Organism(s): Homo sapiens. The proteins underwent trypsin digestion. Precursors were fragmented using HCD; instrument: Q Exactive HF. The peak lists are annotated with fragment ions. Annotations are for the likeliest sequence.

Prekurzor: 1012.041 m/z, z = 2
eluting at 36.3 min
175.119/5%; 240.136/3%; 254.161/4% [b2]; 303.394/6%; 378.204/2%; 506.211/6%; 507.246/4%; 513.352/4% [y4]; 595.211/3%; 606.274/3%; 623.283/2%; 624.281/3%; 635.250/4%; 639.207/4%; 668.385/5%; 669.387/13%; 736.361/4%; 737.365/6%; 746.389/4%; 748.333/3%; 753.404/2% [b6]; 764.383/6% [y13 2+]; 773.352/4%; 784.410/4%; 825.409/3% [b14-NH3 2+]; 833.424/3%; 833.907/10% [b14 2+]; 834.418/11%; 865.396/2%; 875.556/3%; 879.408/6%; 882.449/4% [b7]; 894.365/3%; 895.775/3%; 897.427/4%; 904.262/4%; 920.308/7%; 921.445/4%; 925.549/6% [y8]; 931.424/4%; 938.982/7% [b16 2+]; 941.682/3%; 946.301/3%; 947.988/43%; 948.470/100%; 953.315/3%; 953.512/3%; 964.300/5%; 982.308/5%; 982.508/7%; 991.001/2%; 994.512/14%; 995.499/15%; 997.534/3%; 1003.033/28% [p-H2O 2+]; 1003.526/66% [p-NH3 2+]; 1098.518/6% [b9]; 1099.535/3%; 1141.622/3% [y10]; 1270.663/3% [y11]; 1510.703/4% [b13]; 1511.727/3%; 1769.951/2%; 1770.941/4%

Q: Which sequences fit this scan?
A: RPNKQEESESPVERPLK [confident, 99%]

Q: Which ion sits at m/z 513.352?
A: m/z 513.352 is assigned as y4, that is, the last 4 residues (RPLK), charge 1+.